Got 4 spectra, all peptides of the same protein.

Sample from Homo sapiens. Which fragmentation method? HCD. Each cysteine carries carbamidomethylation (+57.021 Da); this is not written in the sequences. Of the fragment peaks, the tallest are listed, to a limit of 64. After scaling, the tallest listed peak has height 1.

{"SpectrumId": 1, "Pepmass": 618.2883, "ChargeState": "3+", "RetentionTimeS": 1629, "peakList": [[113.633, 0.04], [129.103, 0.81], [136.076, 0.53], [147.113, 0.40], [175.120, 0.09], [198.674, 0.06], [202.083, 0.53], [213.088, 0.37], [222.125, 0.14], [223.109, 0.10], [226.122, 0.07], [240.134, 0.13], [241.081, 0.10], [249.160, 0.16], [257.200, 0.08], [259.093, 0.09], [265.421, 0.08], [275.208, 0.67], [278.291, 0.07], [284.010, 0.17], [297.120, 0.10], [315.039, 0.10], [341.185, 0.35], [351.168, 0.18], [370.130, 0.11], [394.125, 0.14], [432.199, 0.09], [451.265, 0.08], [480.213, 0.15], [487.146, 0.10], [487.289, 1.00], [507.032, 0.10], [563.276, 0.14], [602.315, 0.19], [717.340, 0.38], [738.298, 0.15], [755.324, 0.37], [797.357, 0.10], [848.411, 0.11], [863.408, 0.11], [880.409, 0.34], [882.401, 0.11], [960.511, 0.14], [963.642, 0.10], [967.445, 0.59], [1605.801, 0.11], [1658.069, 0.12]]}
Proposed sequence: EKEEEQLSYDDPDKK
Estimated confidence: high, 99%
Annotated peaks: y(1)-H2O 129.103, imm. Y 136.076, y(1) 147.113, int(DP) 213.088, b(2)-H2O 240.134, int(EE-H2O) 241.081, y(2)-H2O 257.200, int(EE) 259.093, y(2) 275.208, int(PDK) 341.185, int(YDD) 394.125, y(7)-NH3++ 432.199, y(4) 487.289, y(5) 602.315, y(6) 717.340, b(6)-H2O 755.324, y(7) 880.409, y(8) 967.445

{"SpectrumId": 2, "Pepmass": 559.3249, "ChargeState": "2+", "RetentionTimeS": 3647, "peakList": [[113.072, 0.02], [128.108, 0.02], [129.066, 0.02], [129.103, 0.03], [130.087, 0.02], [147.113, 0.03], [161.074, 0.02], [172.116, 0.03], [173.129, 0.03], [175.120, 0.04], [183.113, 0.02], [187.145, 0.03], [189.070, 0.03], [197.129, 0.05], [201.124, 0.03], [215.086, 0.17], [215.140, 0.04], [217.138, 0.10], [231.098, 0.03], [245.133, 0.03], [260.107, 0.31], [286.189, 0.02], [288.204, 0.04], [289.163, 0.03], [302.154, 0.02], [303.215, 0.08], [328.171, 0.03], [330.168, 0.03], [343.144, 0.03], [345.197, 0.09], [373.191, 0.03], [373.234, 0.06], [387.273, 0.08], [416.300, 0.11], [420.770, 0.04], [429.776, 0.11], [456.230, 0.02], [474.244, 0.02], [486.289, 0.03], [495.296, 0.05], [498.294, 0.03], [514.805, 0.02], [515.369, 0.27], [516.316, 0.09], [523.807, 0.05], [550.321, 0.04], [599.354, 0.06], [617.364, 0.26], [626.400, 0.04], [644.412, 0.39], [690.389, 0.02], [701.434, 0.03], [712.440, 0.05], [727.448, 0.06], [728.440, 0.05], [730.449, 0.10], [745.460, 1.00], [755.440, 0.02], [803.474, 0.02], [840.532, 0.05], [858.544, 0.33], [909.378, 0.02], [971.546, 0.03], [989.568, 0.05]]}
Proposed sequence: AGMLTEVLRK
Estimated confidence: high, 99%
Annotated peaks: b(2) 129.066, y(1)-H2O 129.103, y(1)-NH3 130.087, y(1) 147.113, int(GM-CO) 161.074, int(LT-CO) 187.145, int(GM) 189.070, int(LT-H2O) 197.129, int(LT) 215.140, int(ML-CO) 217.138, int(TE) 231.098, int(ML) 245.133, b(3) 260.107, y(2)-NH3 286.189, int(GML) 302.154, y(2) 303.215, int(TEV) 330.168, a(4) 345.197, b(4) 373.191, y(6)++ 373.234, y(3) 416.300, y(7)-H2O++ 420.770, y(7)++ 429.776, b(5)-H2O 456.230, b(5) 474.244, y(8)-H2O++ 486.289, y(8)++ 495.296, y(9)-H2O++ 514.805, y(4) 515.369, y(9)++ 523.807, prec-H2O++ 550.321, y(5)-H2O 626.400, y(5) 644.412, y(6)-H2O 727.448, y(6)-NH3 728.440, y(6) 745.460, y(7)-H2O 840.532, y(7) 858.544, b(9) 971.546

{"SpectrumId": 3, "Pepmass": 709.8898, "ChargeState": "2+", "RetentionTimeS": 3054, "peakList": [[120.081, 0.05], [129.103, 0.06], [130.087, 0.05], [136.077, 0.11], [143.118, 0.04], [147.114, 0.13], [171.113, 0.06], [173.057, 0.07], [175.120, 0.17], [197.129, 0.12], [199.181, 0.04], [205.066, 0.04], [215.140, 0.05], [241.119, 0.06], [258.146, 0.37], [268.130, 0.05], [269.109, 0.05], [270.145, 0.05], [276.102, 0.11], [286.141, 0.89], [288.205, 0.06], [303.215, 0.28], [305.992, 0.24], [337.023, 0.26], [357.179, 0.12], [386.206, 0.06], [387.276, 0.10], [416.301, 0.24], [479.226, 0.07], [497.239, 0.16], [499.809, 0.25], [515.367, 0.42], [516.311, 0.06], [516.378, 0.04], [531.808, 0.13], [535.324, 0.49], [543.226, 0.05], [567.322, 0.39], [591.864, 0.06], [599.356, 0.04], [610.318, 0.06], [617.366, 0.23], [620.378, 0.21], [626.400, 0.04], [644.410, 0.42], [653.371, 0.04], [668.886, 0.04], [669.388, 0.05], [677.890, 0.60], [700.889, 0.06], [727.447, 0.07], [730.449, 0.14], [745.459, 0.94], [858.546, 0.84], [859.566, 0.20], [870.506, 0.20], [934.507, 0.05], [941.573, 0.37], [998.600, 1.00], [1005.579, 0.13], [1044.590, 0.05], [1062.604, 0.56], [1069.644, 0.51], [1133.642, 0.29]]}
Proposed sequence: DGLAGM(ox)LTEVLRK
Estimated confidence: high, 99%
Annotated peaks: y(1)-H2O 129.103, y(1)-NH3 130.087, int(GL-CO) 143.118, y(1) 147.114, int(GL) 171.113, b(2) 173.057, int(LT-H2O) 197.129, int(GM(ox)) 205.066, int(LT) 215.140, a(3) 258.146, b(3)-H2O 268.130, int(AGM(ox)) 276.102, b(3) 286.141, y(2) 303.215, b(4) 357.179, y(3) 416.301, b(6)-CH4SO 497.239, y(9)-CH4SO++ 499.809, y(4) 515.367, y(9)++ 531.808, y(10)-CH4SO++ 535.324, b(6)-H2O 543.226, y(10)++ 567.322, y(5)-H2O 626.400, y(5) 644.410, prec-CH4SO++ 677.890, prec-H2O++ 700.889, y(6)-H2O 727.447, y(6) 745.459, y(7) 858.546, y(9)-CH4SO 998.600, y(8) 1005.579, y(9)-H2O 1044.590, y(9) 1062.604, y(10)-CH4SO 1069.644, y(10) 1133.642

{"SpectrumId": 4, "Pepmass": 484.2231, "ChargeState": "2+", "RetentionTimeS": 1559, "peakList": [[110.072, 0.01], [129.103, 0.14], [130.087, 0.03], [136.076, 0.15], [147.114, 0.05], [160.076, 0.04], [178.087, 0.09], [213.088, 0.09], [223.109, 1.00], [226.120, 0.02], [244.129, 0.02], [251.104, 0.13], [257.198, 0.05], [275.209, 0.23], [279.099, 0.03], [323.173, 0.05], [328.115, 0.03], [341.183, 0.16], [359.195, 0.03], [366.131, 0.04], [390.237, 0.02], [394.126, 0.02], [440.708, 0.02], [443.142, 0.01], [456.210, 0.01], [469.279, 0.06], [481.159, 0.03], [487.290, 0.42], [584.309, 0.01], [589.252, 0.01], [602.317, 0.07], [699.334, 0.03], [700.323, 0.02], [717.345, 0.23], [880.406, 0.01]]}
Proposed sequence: SYDDPDKK
Estimated confidence: high, 99%
Annotated peaks: y(1)-H2O 129.103, y(1)-NH3 130.087, imm. Y 136.076, y(1) 147.114, int(DP) 213.088, a(2) 223.109, int(DK) 244.129, b(2) 251.104, y(2)-H2O 257.198, y(2) 275.209, int(YD) 279.099, int(DDP) 328.115, int(PDK) 341.183, b(3) 366.131, y(3) 390.237, int(YDD) 394.126, y(7)++ 440.708, int(DDPD) 443.142, int(DPDK) 456.210, y(4)-H2O 469.279, b(4) 481.159, y(4) 487.290, y(5)-H2O 584.309, y(5) 602.317, y(6)-H2O 699.334, y(6)-NH3 700.323, y(6) 717.345, y(7) 880.406

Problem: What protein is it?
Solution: Intraflagellar transport protein 70B (IFT70B, Q8N4P2).

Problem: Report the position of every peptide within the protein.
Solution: DGLAGMLTEVLRK (380-392), AGMLTEVLRK (383-392), EKEEEQLSYDDPDKK (525-539), SYDDPDKK (532-539).

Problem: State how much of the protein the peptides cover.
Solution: The peptides include 28 of the 665 residues of the protein (4%).